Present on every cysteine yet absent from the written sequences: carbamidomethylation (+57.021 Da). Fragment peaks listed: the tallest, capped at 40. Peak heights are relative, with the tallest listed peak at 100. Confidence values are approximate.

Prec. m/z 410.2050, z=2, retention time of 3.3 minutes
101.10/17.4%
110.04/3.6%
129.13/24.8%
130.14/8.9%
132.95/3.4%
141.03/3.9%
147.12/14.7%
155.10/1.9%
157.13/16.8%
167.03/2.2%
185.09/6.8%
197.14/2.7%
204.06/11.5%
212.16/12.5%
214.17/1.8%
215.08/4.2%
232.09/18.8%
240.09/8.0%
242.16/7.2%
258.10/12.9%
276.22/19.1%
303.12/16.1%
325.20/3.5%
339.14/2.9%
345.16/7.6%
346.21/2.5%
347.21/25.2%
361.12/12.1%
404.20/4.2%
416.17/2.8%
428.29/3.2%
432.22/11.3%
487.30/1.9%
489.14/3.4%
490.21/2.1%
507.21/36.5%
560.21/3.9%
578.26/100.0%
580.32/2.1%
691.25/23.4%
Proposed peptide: GAIACAEK (firm)
Mass error: -0.2 ppm
Share of listed intensity explained: 62%
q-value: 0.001
Measured neutral mass: 818.395 Da
Order not shown by the fragments: G1-A2
Identified fragments:
mz,ion
147.12,y1
276.22,y2
347.21,y3
507.21,y4
578.26,y5
691.25,y6
242.16,b3
258.10,y2-H2O
489.14,y4-H2O
560.21,y5-H2O
101.10,a2
214.17,a3
129.13,b2 or y1-H2O

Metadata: Cell lysates digested, fractionated, analysed by LC-MS/MS on an Orbitrap Fusion Lumos. The protein sample was treated with trypsin for digestion. The spectra were recorded on Orbitrap Fusion Lumos. Expect fragment mass errors of up to 0.5 m/z.